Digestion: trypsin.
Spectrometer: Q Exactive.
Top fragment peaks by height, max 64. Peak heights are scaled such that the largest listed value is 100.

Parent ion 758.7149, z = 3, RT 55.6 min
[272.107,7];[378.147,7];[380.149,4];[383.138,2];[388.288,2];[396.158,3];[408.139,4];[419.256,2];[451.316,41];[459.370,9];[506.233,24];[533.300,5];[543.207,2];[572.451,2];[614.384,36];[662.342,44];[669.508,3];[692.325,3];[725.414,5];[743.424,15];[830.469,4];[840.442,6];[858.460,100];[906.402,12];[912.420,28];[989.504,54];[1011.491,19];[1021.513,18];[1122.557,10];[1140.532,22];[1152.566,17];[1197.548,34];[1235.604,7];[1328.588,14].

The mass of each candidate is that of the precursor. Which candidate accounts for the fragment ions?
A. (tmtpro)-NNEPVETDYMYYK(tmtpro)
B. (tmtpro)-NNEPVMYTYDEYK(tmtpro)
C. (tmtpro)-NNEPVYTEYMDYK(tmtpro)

B, peptide (tmtpro)-NNEPVMYTYDEYK(tmtpro). The counts of b and y ions that match are 6 for A, 11 for B and 9 for C.

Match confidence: high
Matched peaks: {"int(MYT-H2O)": 378.147, "int(MYT)": 396.158, "int(YDE)": 408.139, "b1": 419.256, "y1": 451.316, "b2": 533.300, "int(YTYD)": 543.207, "y2": 614.384, "b3": 662.342, "y3-H2O": 725.414, "y3": 743.424, "a5": 830.469, "b5-H2O": 840.442, "b5": 858.460, "b6": 989.504, "y5": 1021.513, "y6": 1122.557, "b7": 1152.566, "b8-H2O": 1235.604}